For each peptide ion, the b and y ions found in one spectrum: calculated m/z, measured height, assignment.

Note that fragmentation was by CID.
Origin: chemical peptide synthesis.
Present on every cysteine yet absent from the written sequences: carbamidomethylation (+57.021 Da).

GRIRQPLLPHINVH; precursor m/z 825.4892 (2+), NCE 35
698.420(100) [b12^2] 747.954(76) [b13^2]
716.384(46) [y6] 934.594(24) [b8]
641.399(19) [b11^2] 584.857(18) [b10^2]
1039.605(17) [y9] 718.928(15) [y12^2]
483.315(11) [b4] 611.374(10) [b5]
619.331(10) [y5] 369.188(7) [y3]
482.272(6) [y4] 708.426(5) [b6]
1168.706(5) [b10] 1436.849(5) [y12]
467.801(4) [b8^2] 796.978(4) [y13^2]
1281.790(4) [b11] 327.214(2) [b3]
662.386(2) [y11^2] 1031.647(1) [b9]
1323.764(1) [y11] 1494.902(1) [b13]

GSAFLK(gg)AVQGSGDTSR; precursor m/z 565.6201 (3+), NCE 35
666.831(100) [b13^2] 453.717(92) [y9^2]
610.305(51) [y11^2] 679.301(49) [y7]
740.381(40) [y13^2] 508.780(29) [b9^2]
489.236(28) [y10^2] 444.751(25) [b8^2]
535.247(25) [y5] 404.183(23) [y8^2]
718.388(23) [b6] 476.250(20) [b5]
395.216(19) [b7^2] 789.425(17) [b7]
537.291(15) [b10^2] 775.900(14) [y14^2]
888.494(13) [b8] 807.359(12) [y8]
363.199(11) [y3] 622.279(11) [y6]
478.226(10) [y4] 175.119(8) [y1]
580.807(7) [b11^2] 906.428(6) [y9]
717.355(4) [b14^2] 311.643(3) [y6^2]
340.154(3) [y7^2] 760.871(3) [b15^2]
216.098(2) [b3] 262.151(2) [y2]
359.698(2) [b6^2] 819.416(2) [y15^2]
1016.552(2) [b9]

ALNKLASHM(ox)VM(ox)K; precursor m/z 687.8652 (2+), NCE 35
427.266(100) [b4] 835.478(79) [b8]
595.805(72) [y10^2] 948.464(68) [y8]
540.252(67) [y4] 764.343(46) [y6]
1081.582(40) [b10] 614.812(39) [b11^2]
611.388(35) [b6] 541.295(25) [b10^2]
294.148(23) [y2] 677.311(18) [y5]
652.347(15) [y11^2] 982.514(14) [b9]
1228.618(13) [b11] 698.420(11) [b7]
393.217(9) [y3] 1190.602(5) [y10]
299.171(4) [b3] 474.736(4) [y8^2]
491.761(4) [b9^2] 538.783(3) [y9^2]
382.675(1) [y6^2]

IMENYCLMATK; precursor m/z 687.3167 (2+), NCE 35
1129.502(100) [y9] 723.353(53) [y6]
630.775(47) [y10^2] 651.281(47) [b5]
1000.459(37) [y8] 886.416(28) [y7]
319.198(23) [y3] 450.238(21) [y4]
245.132(19) [b2] 563.322(19) [y5]
565.254(19) [y9^2] 1055.436(11) [b8]
1126.473(11) [b9] 1227.521(11) [b10]
248.160(9) [y2] 374.174(9) [b3]
488.217(9) [b4] 924.395(9) [b7]
811.311(7) [b6] 443.712(5) [y7^2]
500.733(5) [y8^2] 1260.542(5) [y10]

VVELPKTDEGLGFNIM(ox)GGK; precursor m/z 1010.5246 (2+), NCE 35
1579.778(100) [y15] 790.393(90) [y15^2]
846.935(89) [y16^2] 882.493(59) [b8]
1138.556(50) [y11] 839.408(49) [y8]
741.867(45) [y14^2] 1354.631(42) [y13]
911.456(36) [y17^2] 1253.583(27) [y12]
952.492(19) [y9] 328.187(15) [b3]
635.318(15) [y6] 1181.641(15) [b11]
767.466(14) [b7] 1385.731(14) [b13]
408.191(13) [y4] 1612.858(13) [b15]
1499.774(12) [b14] 782.387(11) [y7]
441.271(10) [b4] 1068.557(10) [b10]
1482.726(9) [y14] 1759.894(9) [b16]
806.933(8) [b15^2] 880.450(8) [b16^2]
521.275(7) [y5] 960.990(7) [y18^2]
1238.663(7) [b12] 750.391(6) [b14^2]
937.472(5) [b18^2] 538.324(4) [b5]
666.419(4) [b6] 569.782(3) [y11^2]
908.961(3) [b17^2] 1816.915(3) [b17]
1821.905(3) [y17] 619.835(2) [b12^2]
693.369(2) [b13^2] 1692.863(2) [y16]
505.260(1) [y10^2] 534.782(1) [b10^2]

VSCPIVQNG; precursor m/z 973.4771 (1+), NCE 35
627.346(100) [y6] 784.402(73) [b7]
656.344(51) [b6] 898.445(50) [b8]
787.377(46) [y7] 557.275(25) [b5]
417.209(6) [y4] 318.141(3) [y3]
347.138(2) [b3] 874.409(2) [y8]
530.293(1) [y5]